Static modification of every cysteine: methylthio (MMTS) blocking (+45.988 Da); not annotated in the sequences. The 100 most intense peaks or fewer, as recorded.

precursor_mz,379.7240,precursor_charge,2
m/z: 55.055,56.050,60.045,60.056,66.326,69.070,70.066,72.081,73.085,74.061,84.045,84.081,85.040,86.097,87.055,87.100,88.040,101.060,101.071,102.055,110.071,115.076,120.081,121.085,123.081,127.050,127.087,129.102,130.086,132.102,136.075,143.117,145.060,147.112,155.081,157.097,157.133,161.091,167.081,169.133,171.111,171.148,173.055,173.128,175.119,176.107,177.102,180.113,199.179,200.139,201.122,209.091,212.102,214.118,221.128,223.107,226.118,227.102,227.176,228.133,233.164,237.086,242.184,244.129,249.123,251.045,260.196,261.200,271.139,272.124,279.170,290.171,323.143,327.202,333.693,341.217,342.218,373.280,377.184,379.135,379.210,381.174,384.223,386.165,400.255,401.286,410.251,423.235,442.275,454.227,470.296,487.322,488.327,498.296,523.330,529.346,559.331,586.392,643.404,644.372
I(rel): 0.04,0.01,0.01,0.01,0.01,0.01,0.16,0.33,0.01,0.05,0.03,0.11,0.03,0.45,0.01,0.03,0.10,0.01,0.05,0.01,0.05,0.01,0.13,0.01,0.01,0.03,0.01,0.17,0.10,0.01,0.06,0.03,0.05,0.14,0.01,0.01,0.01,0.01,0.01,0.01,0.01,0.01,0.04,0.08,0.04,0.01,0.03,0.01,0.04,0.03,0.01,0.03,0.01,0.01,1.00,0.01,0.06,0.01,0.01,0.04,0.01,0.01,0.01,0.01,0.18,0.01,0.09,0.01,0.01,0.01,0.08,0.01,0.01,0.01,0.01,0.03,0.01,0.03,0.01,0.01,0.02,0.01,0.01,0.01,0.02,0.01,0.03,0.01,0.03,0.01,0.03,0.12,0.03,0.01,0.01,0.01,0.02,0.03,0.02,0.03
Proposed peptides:
#1 DGVNLLK | 99%
Modifications: none
Chemical formula: C33H59N9O11
Theoretical neutral mass: 757.4334 Da
Precursor error: +0.1 ppm
Intensity explained: 41%
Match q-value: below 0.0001
From protein: UDP-N-acetylglucosamine transferase subunit ALG14 (ALG14, P38242)
Location: 40-46
Observed mass: 757.433 Da
Order not shown by the fragments: D1-G2
Peak annotations:
  72.081 Imm-V
  73.085 Imm-V iso1
  84.081 Imm-K-NH3
  86.097 Imm-L/I
  87.055 Imm-N
  87.100 Imm-L/I iso1
  88.040 a(1)
  129.102 y(1)-H2O
  130.086 y(1)-NH3
  145.060 a(2)
  147.112 y(1)
  173.055 b(2)
  242.184 y(2)-H2O
  244.129 a(3)
  260.196 y(2)
  261.200 y(2) iso1
  271.139 GVN internal
  272.124 b(3)
  327.202 VNL internal
  341.217 NLL internal
  342.218 NLL internal iso1
  373.280 y(3)
  384.223 GVNL internal
  386.165 b(4)
  470.296 y(4)-NH3
  487.322 y(4)
  488.327 y(4) iso1
  586.392 y(5)

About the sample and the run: Sample from Saccharomyces cerevisiae. Conditions of this sample: material: whole cell lysate, affinity pulldown eluate; medium: YPD; time: mid-exponential phase. Proteolysis was carried out with trypsin. Spectrometer: Q Exactive.